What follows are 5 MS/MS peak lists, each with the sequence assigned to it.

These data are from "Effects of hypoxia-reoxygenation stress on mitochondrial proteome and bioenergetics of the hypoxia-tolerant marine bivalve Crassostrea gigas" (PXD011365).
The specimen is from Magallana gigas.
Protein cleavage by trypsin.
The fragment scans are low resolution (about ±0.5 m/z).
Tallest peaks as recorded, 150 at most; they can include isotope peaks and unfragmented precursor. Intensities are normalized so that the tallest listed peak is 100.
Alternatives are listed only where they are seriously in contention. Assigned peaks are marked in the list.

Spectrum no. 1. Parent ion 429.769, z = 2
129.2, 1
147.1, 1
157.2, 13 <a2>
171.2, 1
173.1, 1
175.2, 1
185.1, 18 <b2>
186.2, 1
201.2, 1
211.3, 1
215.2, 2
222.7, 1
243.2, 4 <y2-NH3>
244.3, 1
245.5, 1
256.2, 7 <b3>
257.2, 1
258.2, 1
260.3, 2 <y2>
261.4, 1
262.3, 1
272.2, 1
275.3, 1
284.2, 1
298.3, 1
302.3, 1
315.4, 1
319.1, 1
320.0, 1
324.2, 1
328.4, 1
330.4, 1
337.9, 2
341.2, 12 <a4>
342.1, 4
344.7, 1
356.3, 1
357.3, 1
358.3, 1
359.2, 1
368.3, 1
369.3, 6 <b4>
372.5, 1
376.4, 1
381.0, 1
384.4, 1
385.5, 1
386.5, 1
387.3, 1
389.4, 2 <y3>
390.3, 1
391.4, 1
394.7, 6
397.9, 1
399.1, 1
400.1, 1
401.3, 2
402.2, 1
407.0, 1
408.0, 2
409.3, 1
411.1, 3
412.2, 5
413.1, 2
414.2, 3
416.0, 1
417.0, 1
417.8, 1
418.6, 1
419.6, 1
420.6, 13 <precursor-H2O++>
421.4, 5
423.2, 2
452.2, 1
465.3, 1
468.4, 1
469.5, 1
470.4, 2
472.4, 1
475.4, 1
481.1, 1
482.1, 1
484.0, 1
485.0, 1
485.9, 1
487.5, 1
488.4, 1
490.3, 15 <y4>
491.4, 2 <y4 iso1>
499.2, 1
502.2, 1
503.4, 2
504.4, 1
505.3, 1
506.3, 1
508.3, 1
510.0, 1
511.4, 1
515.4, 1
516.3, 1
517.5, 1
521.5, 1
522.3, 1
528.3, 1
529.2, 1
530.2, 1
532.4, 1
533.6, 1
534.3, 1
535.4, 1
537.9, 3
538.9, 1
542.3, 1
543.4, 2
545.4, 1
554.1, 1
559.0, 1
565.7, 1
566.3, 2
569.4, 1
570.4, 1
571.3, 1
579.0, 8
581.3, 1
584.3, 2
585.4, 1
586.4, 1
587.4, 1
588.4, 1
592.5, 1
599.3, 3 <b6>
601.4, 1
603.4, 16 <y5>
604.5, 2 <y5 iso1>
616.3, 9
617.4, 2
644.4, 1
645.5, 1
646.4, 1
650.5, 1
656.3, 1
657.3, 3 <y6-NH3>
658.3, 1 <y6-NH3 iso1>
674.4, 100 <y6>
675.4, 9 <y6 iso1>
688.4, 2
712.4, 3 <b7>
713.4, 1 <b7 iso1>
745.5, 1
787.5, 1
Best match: ALAITEIK - very strong
Modifications: none | Measured neutral mass: 857.523 Da

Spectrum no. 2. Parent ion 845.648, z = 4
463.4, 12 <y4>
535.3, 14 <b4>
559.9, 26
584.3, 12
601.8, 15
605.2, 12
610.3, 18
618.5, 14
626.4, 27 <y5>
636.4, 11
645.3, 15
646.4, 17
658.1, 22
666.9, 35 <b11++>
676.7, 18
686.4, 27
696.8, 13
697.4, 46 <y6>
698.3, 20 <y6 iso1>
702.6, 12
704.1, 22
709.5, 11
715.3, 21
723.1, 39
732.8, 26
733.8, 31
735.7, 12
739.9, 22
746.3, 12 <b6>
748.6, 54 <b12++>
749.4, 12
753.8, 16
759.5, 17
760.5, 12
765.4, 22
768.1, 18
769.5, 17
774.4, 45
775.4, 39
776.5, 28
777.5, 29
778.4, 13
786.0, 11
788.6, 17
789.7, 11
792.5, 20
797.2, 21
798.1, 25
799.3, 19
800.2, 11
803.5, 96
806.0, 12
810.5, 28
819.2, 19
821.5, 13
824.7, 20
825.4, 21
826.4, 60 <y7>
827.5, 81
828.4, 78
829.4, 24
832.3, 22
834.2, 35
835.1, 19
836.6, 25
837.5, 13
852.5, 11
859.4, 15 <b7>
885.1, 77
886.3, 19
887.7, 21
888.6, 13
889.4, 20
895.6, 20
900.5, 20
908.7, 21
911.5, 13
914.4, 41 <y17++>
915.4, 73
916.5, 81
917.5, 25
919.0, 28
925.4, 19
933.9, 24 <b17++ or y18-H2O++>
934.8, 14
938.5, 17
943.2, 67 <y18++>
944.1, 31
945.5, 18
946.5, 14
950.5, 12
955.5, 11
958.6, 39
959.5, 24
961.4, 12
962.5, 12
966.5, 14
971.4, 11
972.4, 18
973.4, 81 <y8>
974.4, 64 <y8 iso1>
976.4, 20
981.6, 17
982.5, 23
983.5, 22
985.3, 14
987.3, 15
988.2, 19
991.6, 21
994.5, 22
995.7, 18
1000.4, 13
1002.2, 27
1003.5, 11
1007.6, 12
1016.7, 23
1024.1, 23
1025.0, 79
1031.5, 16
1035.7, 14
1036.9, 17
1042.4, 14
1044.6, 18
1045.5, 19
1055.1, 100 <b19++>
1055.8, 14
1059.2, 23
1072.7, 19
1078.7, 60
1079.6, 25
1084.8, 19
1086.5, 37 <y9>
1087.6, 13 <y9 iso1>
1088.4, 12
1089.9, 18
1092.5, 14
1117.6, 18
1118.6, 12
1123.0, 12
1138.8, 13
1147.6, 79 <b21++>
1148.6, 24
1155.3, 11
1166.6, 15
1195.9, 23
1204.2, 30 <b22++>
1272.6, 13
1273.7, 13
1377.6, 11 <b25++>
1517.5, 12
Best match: YENKPNIC[+57.0215]VTLYGDGAANQGQLFEAYNMAK - very strong
Modifications: carbamidomethylation on C8 | Measured neutral mass: 3378.563 Da

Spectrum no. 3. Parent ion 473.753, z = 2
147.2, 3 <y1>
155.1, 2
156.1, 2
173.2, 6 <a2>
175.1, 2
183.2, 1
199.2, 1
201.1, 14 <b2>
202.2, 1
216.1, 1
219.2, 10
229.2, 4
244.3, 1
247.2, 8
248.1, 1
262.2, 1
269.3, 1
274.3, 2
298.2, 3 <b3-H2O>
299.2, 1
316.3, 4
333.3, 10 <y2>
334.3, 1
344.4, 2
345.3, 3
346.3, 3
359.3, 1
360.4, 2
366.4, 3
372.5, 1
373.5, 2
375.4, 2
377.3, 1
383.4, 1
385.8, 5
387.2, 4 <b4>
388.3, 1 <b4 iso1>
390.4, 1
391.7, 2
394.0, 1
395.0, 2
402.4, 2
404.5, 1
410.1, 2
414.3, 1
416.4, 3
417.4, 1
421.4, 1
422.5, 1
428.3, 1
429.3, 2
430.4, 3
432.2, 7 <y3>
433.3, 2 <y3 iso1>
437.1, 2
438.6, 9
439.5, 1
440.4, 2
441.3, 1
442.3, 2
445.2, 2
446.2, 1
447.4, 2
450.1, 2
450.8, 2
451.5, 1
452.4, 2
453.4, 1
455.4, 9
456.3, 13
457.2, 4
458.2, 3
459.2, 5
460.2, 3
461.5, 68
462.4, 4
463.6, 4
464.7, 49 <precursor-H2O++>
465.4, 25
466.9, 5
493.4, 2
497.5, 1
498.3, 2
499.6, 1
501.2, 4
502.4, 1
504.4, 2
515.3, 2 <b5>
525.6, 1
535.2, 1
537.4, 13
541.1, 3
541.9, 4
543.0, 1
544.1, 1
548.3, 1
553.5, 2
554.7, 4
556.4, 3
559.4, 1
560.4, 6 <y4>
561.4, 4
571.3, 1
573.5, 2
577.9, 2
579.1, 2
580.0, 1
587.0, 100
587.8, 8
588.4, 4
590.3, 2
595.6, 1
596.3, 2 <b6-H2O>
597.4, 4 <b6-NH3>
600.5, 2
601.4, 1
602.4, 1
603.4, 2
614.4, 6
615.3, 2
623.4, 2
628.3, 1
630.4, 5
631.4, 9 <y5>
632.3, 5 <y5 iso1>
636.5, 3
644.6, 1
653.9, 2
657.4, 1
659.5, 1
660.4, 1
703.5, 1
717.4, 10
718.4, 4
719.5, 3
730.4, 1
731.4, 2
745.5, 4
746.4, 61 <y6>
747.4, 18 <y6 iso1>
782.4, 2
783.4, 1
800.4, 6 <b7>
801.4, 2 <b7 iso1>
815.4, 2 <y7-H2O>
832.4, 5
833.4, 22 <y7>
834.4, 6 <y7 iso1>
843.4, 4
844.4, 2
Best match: LSDAQVWK - very strong
Modifications: none | Measured neutral mass: 945.491 Da

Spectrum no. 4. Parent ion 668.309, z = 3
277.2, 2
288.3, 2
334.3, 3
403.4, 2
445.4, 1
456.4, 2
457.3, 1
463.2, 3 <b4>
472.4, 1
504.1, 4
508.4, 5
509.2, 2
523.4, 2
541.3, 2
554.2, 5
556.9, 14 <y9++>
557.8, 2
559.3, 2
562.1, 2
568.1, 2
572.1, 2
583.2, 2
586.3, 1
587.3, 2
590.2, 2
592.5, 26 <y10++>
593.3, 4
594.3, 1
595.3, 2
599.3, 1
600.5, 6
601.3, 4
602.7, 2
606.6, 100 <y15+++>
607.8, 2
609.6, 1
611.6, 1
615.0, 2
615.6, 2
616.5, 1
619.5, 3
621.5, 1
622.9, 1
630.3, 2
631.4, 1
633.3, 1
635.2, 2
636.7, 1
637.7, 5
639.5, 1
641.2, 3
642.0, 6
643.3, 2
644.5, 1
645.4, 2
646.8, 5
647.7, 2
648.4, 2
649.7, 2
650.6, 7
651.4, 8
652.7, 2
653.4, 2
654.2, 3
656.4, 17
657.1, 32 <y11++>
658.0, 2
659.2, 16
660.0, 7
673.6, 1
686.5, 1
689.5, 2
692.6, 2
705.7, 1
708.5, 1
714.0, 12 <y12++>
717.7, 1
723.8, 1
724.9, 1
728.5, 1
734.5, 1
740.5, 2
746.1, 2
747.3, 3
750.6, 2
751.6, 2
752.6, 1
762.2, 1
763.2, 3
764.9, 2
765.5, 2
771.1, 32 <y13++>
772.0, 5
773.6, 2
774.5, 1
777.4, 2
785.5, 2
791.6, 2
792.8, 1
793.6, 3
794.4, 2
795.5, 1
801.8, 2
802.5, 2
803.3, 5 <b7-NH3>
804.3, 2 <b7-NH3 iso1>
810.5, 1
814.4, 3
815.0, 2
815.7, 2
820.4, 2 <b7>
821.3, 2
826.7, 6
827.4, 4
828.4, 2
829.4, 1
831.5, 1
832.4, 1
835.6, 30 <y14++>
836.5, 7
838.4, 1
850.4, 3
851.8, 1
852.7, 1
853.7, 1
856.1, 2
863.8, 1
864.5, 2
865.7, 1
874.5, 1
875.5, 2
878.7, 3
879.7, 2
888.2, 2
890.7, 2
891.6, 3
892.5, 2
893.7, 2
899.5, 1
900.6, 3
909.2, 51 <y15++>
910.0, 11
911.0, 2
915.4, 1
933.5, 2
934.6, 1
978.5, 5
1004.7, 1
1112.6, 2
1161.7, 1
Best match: GEFENNEAPHEVFQLDK - very strong
Modifications: none | Measured neutral mass: 2001.905 Da

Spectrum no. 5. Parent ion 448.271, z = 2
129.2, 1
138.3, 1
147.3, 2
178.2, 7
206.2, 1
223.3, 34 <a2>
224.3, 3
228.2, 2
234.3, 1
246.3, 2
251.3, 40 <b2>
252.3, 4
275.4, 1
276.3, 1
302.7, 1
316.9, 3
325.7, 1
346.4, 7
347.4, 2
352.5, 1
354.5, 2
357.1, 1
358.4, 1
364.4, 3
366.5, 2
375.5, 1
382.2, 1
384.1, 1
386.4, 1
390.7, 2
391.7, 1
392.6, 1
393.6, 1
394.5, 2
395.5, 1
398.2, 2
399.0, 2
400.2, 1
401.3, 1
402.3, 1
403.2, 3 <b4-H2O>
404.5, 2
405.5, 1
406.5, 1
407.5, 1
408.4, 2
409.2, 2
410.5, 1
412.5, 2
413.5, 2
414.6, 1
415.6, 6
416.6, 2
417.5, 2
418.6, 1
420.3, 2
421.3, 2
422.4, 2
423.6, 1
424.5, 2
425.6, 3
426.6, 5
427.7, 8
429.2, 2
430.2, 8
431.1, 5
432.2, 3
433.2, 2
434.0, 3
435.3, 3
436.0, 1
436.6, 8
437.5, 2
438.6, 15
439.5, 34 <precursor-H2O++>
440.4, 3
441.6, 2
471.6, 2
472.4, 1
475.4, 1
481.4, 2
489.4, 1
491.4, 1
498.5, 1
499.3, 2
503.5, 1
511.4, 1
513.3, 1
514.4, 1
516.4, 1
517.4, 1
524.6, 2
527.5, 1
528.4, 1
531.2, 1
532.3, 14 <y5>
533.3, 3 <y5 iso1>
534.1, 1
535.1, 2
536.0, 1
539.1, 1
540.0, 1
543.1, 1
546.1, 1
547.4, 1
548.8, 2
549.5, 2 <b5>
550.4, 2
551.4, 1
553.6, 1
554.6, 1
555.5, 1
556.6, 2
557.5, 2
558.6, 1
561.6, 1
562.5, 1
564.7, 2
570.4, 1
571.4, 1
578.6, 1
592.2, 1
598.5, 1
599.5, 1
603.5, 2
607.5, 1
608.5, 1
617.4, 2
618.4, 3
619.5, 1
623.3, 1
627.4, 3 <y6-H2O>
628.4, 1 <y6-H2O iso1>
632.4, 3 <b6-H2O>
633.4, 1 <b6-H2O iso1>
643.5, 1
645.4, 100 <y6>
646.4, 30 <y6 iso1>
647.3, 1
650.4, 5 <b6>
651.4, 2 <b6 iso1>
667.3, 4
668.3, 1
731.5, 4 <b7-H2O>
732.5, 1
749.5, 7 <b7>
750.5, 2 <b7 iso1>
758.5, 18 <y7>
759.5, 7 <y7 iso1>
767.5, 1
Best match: HIIGQTVK - very strong
Modifications: none | Measured neutral mass: 894.527 Da